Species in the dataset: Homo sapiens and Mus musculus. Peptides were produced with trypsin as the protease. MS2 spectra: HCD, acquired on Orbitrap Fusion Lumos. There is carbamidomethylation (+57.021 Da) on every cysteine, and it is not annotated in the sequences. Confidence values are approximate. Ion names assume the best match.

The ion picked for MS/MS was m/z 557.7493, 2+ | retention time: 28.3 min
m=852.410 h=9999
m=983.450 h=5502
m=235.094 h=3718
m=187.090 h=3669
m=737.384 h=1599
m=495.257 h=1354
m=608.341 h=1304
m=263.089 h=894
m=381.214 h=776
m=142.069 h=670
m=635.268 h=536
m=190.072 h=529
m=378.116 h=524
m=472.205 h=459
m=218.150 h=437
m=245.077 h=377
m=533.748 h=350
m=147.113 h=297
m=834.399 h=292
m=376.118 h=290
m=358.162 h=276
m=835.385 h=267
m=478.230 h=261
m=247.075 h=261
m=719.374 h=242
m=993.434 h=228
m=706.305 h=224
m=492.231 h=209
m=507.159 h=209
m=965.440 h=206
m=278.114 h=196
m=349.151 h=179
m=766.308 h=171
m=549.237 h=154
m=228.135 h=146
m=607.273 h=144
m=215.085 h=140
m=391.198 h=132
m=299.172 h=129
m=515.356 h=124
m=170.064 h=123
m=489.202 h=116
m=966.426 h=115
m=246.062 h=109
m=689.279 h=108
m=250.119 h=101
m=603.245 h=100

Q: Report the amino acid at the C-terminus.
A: K, lysine.

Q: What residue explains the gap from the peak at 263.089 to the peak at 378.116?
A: Gap 115.027: aspartate (D), residue mass 115.027.

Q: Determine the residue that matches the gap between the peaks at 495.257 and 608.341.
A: They sit 113.084 apart, and that matches leucine or isoleucine (L/I) (residue mass 113.084).

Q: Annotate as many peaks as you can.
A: y1 147.113; y2 218.150; y3 381.214; y4 495.257; y5 608.341; y6 737.384; y7 852.410; y8 983.450; y8 2+ 492.231; b2 263.089; b3 378.116; b4 507.159; y4-NH3 478.230; y6-H2O 719.374; y7-H2O 834.399; y7-NH3 835.385; y8-H2O 965.440; y8-NH3 966.426; b2-H2O 245.077; a2 235.094; p-NH3 2+ 549.237; IN internal 228.135; MD internal 247.075; NY-CO internal 250.119; NY internal 278.114; NYA internal 349.151; DEI internal 358.162; MDE internal 376.118; INY internal 391.198; DEIN internal 472.205; MDEI internal 489.202

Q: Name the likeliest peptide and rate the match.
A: {"MMDEINYAK": "99%"}

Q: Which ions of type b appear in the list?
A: b2, b3 and b4.

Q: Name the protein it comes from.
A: Stromal interaction molecule 2 (STIM2, Q9P246, Homo sapiens), residues 290 to 298; number of other genes with the same peptide: 1.

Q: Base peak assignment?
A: The peak at m/z 852.410 is the ion y7, which here means the last 7 residues (DEINYAK), charge 1+.

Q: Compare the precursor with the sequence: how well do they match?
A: The error is +0.5 ppm relative to the theoretical m/z of 557.7490.